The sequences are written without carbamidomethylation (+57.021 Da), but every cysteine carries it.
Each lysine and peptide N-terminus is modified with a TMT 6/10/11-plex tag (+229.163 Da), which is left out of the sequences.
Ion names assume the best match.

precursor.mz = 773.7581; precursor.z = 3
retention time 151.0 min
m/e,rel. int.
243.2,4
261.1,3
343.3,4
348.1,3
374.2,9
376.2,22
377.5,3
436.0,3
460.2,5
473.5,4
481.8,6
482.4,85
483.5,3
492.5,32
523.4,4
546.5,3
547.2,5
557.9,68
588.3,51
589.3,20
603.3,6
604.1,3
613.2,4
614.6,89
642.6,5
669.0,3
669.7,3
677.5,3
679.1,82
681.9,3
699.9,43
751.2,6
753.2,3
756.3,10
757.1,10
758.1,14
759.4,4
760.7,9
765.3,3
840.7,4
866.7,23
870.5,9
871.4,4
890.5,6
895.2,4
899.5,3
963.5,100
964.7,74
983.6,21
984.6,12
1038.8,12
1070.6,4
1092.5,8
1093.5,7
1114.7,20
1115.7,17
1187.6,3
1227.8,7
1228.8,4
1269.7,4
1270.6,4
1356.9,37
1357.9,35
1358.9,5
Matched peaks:
- 376.2: y1
- 482.4: y6++
- 492.5: b7++
- 557.9: b8++
- 588.3: y3
- 589.3: y3 iso1
- 603.3: y8++
- 614.6: b9++
- 669.0: y9++
- 679.1: b10++
- 866.7: b13++
- 870.5: b6
- 871.4: b6 iso1
- 963.5: y6
- 983.6: b7
- 984.6: b7 iso1
- 1092.5: y7
- 1093.5: y7 iso1
- 1114.7: b8
- 1115.7: b8 iso1
- 1187.6: y8-H2O
- 1227.8: b9
- 1228.8: b9 iso1
- 1356.9: b10
- 1357.9: b10 iso1
Interpretation: AVLLDEIMLEPDYPDK (secure, 99%)
Calculated monoisotopic mass: 2318.2485 Da | Error: +1.7 ppm | Cleavages seen: 7 of 15 | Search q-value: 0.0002 | From protein: WD40 repeat protein (PAPYR_4165, A0ABQ8UMS2) | Location: 194-209 | Observed mass: 2318.252 Da | Order not shown by the fragments: A1-E6, P11-Y13, P14-D15

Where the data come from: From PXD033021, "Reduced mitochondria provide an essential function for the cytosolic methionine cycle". Sample origin: Paratrimastix pyriformis. Conditions of this sample: material: cells; tmt channels: differential centrifugation subcellular fractions (LOPIT). Proteins were cut into peptides with trypsin. MS/MS on Orbitrap Fusion, fragmentation by CID. Low-resolution MS/MS; allow 0.5 m/z on fragment masses.